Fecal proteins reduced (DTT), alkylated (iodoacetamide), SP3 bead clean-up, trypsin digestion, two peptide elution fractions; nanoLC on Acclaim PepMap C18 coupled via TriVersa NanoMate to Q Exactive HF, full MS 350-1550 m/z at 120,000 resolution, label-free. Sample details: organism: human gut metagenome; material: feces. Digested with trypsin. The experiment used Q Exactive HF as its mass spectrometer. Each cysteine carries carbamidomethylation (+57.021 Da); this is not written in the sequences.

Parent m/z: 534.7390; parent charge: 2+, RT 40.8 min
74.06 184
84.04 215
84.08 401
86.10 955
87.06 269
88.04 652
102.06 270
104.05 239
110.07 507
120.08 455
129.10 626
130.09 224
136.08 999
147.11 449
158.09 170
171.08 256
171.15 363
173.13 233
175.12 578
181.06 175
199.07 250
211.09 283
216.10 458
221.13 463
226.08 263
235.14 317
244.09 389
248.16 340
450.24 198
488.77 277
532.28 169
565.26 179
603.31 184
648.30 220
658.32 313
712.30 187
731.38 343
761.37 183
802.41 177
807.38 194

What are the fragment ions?
147.11 [y1 +K], 248.16 [y2 +T], 450.24 [y4 +AM], 565.26 [y5 +D], 712.30 [y6 +M[Oxidation]], 244.09 [b2 +NE], 129.10 [y1-H2O], 130.09 [y1-NH3], 648.30 [y6-CH4SO], 761.37 [y7-CH4SO], 807.38 [y7-H2O], 226.08 [b2-H2O], 87.06 [a1], 216.10 [a2], 74.06 [T immonium], 84.04 [E-H2O immonium], 84.08 [K-NH3 immonium], 86.10 [L/I immonium], 88.04 [D immonium], 102.06 [E immonium], 104.05 [M immonium]

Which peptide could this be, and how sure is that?
1. NEIM[Oxidation]DAMTK (confident)